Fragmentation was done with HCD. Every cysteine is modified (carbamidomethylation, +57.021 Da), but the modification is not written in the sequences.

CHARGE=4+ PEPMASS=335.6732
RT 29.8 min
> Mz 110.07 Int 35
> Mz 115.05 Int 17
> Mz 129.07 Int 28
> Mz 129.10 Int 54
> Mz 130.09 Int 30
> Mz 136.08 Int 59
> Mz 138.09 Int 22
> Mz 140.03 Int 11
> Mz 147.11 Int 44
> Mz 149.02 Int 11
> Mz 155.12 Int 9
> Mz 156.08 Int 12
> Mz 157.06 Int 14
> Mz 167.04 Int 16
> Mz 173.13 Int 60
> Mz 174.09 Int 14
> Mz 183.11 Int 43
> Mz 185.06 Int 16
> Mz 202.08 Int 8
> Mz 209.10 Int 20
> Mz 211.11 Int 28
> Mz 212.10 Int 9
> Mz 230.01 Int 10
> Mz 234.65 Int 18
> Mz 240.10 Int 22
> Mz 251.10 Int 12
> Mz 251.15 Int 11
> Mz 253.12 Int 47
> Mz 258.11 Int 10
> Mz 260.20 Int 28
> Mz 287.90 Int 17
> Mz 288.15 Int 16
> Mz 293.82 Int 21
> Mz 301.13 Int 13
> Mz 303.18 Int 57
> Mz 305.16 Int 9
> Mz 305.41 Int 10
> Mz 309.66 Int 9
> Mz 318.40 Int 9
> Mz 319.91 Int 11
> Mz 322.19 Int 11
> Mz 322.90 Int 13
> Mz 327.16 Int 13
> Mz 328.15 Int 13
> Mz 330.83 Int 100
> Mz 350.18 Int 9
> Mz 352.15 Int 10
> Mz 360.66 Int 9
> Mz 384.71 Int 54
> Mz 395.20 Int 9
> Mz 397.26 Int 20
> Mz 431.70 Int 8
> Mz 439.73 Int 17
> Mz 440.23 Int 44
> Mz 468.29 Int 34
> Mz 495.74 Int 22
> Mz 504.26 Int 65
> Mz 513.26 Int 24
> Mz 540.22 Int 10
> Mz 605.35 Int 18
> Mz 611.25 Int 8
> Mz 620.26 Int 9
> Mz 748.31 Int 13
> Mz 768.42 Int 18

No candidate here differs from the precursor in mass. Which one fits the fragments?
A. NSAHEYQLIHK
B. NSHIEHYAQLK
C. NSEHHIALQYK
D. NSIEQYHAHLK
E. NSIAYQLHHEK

D; NSIEQYHAHLK.

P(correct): 0.99
Peak annotations: 147.11 is y1 | 260.20 is y2 | 397.26 is y3 | 468.29 is y4 | 234.65 is y4++ | 605.35 is y5 | 303.18 is y5++ | 768.42 is y6 | 384.71 is y6++ | 513.26 is y8++ | 202.08 is b2 | 129.10 is y1-H2O | 130.09 is y1-NH3 | 440.23 is y7-NH3++ | 504.26 is y8-H2O++ | 185.06 is b2-NH3 | 174.09 is a2 | 209.10 is int(HA) | 240.10 is int(EQ-H2O) | 251.15 is int(HL) | 258.11 is int(EQ) | 301.13 is int(YH) | 322.19 is int(AHL) | 110.07 is imm. H | 136.08 is imm. Y